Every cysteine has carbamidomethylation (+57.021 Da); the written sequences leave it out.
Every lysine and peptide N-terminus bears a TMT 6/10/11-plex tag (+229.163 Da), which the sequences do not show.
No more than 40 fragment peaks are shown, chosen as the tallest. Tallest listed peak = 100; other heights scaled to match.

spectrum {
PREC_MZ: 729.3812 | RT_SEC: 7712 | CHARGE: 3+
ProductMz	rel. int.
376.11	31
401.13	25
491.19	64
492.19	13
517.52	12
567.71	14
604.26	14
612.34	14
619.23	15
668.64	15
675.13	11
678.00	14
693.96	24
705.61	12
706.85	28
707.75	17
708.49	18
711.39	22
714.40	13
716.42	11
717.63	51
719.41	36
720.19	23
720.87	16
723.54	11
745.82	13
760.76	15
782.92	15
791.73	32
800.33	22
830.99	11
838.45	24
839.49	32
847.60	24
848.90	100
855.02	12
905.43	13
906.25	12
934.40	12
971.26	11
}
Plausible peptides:
1. SSITSAASSMDSLDIDK (confidence 99%)
PTMs: only the fixed ones
Molecular formula: C85[13C]8H158N20[15N]2O35S
Share of listed intensity explained: 43%
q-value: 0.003
Assignments:
848.90: b15^2
491.19: y2
719.41: y4
839.49: b15-H2O^2
791.73: b14^2
376.11: y1 or a2
782.92: b14-H2O^2
678.00: b12^2
604.26: y3
492.19: y2 M+1
934.40: b8
723.54: parent-H2O^3

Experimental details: The study covers Homo sapiens and Mus musculus. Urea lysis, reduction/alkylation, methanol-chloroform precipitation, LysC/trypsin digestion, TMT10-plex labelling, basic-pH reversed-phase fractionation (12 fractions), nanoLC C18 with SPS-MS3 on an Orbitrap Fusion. The sample: material: hippocampus; tmt channels: Ubqln2 knockout and wild type littermates mixed; method: TMT10-plex SPS-MS3, Orbitrap Fusion; fraction: 3. Enzymatic digestion was performed using trypsin. Spectra were acquired by CID fragmentation. Fragment tolerance: 0.5 m/z.